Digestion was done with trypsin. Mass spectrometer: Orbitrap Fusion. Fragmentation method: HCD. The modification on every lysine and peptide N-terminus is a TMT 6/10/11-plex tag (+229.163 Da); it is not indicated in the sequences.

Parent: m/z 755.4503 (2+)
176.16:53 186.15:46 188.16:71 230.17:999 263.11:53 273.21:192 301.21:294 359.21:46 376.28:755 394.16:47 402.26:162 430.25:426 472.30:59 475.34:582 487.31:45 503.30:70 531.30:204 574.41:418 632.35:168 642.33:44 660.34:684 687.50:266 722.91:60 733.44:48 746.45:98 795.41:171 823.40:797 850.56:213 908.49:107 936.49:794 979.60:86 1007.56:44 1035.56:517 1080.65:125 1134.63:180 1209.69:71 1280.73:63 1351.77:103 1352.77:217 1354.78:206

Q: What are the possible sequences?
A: AETEYLVVK (firm)

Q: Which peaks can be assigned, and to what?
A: 376.28 y1; 475.34 y2; 574.41 y3; 687.50 y4; 850.56 y5; 979.60 y6; 1080.65 y7; 1209.69 y8; 301.21 b1; 430.25 b2; 531.30 b3; 660.34 b4; 823.40 b5; 936.49 b6; 1035.56 b7; 1134.63 b8; 642.33 b4-H2O; 273.21 a1; 402.26 a2; 503.30 a3; 632.35 a4; 795.41 a5; 908.49 a6; 1007.56 a7; 746.45 parent-H2O++; 394.16 TEY internal; 230.17 cleaved tag

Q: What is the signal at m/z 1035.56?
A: mz=1035.56; ion=b7; description=the first 7 residues (AETEYLV), charge 1+

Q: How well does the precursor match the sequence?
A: m/z calculated: 755.4501. Resulting error: +0.3 ppm.

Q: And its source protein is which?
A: Insulator binding factor 2 (Ibf2, Q9VHG6), residues 150 to 158.

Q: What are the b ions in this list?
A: b1, b2, b3, b4, b5, b6, b7 and b8.